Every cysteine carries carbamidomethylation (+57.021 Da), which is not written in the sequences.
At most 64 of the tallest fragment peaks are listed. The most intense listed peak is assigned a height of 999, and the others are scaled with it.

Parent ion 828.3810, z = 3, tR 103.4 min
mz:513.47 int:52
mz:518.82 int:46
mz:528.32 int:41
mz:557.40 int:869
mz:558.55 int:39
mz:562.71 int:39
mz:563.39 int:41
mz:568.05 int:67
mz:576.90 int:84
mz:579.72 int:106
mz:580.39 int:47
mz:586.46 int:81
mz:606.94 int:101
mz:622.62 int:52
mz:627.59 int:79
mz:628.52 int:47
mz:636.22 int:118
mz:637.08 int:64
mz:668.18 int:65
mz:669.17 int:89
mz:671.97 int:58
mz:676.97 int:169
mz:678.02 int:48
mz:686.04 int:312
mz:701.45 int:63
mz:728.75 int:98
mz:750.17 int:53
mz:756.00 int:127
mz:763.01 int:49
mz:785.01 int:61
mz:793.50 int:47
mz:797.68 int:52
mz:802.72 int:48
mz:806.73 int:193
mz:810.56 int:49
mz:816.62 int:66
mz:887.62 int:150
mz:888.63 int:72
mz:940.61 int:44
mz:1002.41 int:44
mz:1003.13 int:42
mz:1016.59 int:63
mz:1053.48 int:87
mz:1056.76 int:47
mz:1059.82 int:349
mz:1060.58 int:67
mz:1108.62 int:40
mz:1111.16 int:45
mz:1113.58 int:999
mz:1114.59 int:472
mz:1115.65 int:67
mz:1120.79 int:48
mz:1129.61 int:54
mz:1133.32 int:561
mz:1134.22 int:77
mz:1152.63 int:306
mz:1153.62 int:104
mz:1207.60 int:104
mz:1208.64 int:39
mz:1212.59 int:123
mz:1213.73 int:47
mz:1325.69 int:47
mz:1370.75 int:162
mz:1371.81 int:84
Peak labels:
586.46	y5
701.45	y6 +D
887.62	y7 +W
1016.59	y8 +E
1113.58	y9 +P
557.40	y9 2+
1212.59	y10 +V
606.94	y10 2+
1325.69	y11 +I
1059.82	y17 2+
1133.32	y18 2+ +F
756.00	y18 3+
579.72	b8 2+
636.22	b9 2+ +I
1370.75	b10 +V
686.04	b10 2+
1120.79	b17 2+
563.39	b4-H2O
676.97	b10-H2O 2+
888.63	y7 M+1
1114.59	y9 M+1
1213.73	y10 M+1
1371.81	b10 M+1
Match: W[+31.9898]FNTNYHYIVPEWDNVEPK
Confidence: 90%
PTMs: dioxidation on W1
Molecular formula: C117H155N27O34
Precursor error: -0.7 ppm
Matched intensity: 65%
Backbone bonds with an ion: 10 of 18
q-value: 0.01
Protein: 5-methyltetrahydropteroyltriglutamate--homocysteine methyltransferase (metE, A6QE38)
Position in protein: 113-131
Organism: Staphylococcus aureus
Measured neutral mass: 2482.121 Da

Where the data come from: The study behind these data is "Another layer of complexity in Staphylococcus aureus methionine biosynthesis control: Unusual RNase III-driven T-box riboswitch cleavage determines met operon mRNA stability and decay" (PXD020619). Species: Staphylococcus aureus subsp. aureus str. Newman. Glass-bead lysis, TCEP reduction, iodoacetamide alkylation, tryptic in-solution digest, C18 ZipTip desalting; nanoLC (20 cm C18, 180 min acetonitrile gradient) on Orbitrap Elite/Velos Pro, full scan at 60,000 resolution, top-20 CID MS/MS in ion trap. Recorded for this sample: strain: Newman; material: cells; medium: chemically defined medium without methionine; treatment: methionine addition after methionine deprivation; dose: 10 mM methionine; time: 60 min after methionine addition; method: Orbitrap Elite, label-free. Enzyme used for proteolysis: trypsin. Fragmentation | CID. MS2 resolution: low (0.5 m/z tolerance).